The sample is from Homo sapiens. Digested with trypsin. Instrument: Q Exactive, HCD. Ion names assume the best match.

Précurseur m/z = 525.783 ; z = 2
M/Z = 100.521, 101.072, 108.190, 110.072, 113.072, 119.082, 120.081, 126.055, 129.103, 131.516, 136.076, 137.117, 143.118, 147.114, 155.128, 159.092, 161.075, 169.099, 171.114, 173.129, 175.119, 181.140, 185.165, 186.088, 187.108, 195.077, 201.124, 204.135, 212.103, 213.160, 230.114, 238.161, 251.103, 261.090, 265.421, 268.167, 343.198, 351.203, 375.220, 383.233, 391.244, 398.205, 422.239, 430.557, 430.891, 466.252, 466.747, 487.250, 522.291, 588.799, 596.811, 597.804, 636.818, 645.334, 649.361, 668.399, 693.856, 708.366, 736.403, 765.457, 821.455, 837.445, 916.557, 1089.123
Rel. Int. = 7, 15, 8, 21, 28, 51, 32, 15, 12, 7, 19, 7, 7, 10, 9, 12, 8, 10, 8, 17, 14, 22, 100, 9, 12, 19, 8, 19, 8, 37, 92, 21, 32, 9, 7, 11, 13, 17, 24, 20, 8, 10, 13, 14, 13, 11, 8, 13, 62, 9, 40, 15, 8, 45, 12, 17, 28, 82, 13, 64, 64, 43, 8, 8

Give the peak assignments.
| m/z | ion |
|---|---|
| 181.14 | y1+ +R[Label:13C(6)] |
| 238.16 | y2+ +G |
| 375.22 | y3+ +H |
| 522.29 | y4+ +F |
| 708.37 | y5+ +W |
| 821.46 | y6+ +L |
| 230.11 | b2+ +TQ |
| 343.20 | b3+ +L |
| 466.75 | y7-NH3++ |
| 212.10 | b2-H2O+ |
| 398.21 | b6-H2O++ |
| 101.07 | imm. Q |
| 110.07 | imm. H |
| 120.08 | imm. F |
| 159.09 | imm. W |

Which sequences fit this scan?
TQLWFHGR[Label:13C(6)] [99%]